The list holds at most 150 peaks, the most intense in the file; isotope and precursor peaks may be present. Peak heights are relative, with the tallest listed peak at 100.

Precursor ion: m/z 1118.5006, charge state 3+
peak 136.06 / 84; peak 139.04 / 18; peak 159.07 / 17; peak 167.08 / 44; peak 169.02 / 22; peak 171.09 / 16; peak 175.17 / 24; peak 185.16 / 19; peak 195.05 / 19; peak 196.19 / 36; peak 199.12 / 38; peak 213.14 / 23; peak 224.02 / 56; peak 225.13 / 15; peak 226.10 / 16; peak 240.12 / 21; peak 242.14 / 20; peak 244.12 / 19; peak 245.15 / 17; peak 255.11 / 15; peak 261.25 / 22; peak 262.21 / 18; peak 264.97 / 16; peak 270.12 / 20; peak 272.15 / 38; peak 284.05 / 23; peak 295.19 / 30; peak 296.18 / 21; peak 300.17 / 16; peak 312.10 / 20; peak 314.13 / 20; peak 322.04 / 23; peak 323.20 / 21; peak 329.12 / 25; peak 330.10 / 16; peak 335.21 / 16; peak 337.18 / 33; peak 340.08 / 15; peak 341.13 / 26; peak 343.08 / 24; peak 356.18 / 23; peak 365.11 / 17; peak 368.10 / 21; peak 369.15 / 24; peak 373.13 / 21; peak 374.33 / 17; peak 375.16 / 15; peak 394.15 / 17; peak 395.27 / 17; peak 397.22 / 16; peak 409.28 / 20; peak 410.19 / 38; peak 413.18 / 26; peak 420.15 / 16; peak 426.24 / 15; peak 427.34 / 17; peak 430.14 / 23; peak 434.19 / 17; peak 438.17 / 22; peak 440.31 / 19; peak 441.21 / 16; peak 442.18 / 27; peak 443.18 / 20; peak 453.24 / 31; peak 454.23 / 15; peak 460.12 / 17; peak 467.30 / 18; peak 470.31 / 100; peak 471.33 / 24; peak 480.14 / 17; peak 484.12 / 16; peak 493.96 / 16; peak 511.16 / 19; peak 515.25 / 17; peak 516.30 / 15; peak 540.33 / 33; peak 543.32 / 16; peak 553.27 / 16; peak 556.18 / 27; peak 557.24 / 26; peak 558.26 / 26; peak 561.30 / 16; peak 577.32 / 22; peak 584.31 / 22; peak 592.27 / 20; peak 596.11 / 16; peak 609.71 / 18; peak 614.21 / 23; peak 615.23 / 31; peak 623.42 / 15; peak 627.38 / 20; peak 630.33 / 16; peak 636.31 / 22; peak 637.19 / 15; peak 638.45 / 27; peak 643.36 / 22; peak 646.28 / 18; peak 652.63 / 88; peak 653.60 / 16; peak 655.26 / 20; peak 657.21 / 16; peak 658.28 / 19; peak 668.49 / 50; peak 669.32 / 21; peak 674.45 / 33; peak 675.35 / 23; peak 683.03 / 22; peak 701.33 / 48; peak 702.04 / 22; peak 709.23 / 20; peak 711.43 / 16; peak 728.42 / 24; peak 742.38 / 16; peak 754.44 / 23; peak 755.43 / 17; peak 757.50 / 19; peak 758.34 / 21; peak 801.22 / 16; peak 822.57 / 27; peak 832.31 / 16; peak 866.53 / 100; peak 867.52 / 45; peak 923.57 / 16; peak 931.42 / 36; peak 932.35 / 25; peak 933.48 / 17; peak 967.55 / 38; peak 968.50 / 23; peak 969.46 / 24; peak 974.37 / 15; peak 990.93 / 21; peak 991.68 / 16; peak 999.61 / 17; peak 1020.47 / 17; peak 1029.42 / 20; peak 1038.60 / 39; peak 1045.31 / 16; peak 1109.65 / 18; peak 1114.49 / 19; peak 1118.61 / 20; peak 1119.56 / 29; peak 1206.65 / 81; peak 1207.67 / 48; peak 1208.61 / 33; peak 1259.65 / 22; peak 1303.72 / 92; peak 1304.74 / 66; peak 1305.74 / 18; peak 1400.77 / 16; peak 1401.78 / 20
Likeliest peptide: S[Phospho]PGAFDMSGVGGSLAESVGS[Phospho]PPPAATPTPTPPTR [20%]; or S[Phospho]PGAFDMSGVGGS[Phospho]LAESVGSPPPAATPTPTPPTR [20%]; or S[Phospho]PGAFDMSGVGGSLAES[Phospho]VGSPPPAATPTPTPPTR [15%]; or SPGAFDMS[Phospho]GVGGSLAESVGS[Phospho]PPPAATPTPTPPTR [10%]
These differ only in where the modification sits.
Ions assigned under the best match: 167.08 -> b2-H3PO4; 175.17 -> y1; 295.19 -> b4-H3PO4; 322.04 -> b3; 453.24 -> y4-NH3; 470.31 -> y4; 471.33 -> y4 isotope; 540.33 -> b5; 652.63 -> y13++; 655.26 -> b6; 668.49 -> y6; 669.32 -> y6 isotope; 866.53 -> y8; 867.52 -> y8 isotope; 931.42 -> b10-H3PO4; 932.35 -> b10-H3PO4 isotope; 967.55 -> y9; 968.50 -> y9 isotope; 1029.42 -> b10; 1038.60 -> y10; 1109.65 -> y11; 1206.65 -> y12; 1207.67 -> y12 isotope; 1303.72 -> y13; 1304.74 -> y13 isotope; 1400.77 -> y14

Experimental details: The sample comes from Mus musculus. Instrument used: Orbitrap Fusion Lumos. Low-resolution MS/MS; allow 0.5 m/z on fragment masses.